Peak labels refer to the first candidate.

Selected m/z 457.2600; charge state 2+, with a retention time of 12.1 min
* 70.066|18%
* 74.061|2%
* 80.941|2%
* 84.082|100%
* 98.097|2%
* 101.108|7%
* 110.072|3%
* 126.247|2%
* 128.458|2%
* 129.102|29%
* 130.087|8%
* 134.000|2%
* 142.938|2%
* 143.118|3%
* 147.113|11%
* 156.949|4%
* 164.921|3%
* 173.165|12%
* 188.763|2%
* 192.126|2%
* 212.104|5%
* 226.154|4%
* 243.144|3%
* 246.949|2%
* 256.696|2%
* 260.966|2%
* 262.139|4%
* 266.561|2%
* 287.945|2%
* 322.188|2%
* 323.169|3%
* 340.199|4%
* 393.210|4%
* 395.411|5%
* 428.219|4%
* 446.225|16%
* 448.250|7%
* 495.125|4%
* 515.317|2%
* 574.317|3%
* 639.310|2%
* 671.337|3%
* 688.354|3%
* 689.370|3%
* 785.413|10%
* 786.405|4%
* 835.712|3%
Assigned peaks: 84.082 (immonium K-NH3), 129.102 (y1-H2O), 70.066 (immonium P), 446.225 (y4), 147.113 (y1), 785.413 (y7), 130.087 (y1-NH3), 448.250 (p-H2O++), 101.108 (a1), 393.210 (y7++), 340.199 (b3), 262.139 (y2), 226.154 (b2), 323.169 (b3-NH3), 671.337 (y6-NH3), 574.317 (y5), 639.310 (internal-PNKPSD), 322.188 (b3-H2O)
Best hit: KPNKPSDK
Chance of being right: 99%
PTMs: none | Precursor error: +2.8 ppm | Matched intensity: 73% | Protein match: Large ribosomal subunit protein uL2 (rplB, A0QSD4) | Protein's organism: Mycolicibacterium smegmatis

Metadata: Sample organism: Mycolicibacterium smegmatis MC2 155. Conditions of this sample: strain: MC2155; treatment: anti-FLAG co-immunoprecipitation. Proteolytic enzyme: trypsin. Measured on Q Exactive.